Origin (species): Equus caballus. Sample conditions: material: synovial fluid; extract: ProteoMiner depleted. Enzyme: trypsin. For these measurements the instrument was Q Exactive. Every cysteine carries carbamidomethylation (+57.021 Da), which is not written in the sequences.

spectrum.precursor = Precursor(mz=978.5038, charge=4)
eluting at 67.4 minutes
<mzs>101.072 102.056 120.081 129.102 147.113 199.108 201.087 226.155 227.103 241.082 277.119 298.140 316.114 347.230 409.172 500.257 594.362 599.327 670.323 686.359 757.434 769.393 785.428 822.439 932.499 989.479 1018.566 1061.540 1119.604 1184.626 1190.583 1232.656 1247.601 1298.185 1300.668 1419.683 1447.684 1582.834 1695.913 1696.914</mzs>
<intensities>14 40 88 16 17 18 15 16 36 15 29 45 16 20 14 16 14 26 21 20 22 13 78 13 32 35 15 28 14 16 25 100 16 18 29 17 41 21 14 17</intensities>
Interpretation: SGRAQVSVFEEGAEPEAMLQVLGPKPTLPEATEDTVK
How sure: 90%
Modified residues: none
Monoisotopic mass: 3909.9670 Da
Precursor error: +4.9 ppm
Matched intensity: 90%
Backbone bonds with an ion: 17 of 36
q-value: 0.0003
Protein: Gelsolin (GSN, Q28372)
Location: 202-238
Order taken from the database: S1-Q5, A13-E14, P15-E16, A17-M18, L19-V21, G23-K25, P26-L28, P29-D34, T35-V36
Peak labels: 101.072 Imm-Q | 102.056 Imm-E | 120.081 Imm-F | 129.102 y1-H2O+ | 147.113 y1+ | 199.108 int. PT | 201.087 int. AE | 226.155 int. PK | 227.103 int. EP | 277.119 int. FE | 298.140 int. AEP | 316.114 int. EEG | 347.230 y3+ | 500.257 b5+ | 599.327 b6+ | 670.323 int. PEAMLQ | 686.359 b7+ | 757.434 a8+ | 785.428 b8+ | 932.499 b9+ | 989.479 y9+ | 1018.566 y19++ | 1061.540 b10+ | 1119.604 y21++ | 1190.583 b11+ | 1232.656 y23++ | 1247.601 b12+ | 1300.668 y12+ | 1419.683 a14+ | 1447.684 b14+ | 1582.834 y15+ | 1695.913 y16+ | 1696.914 y16+ isotope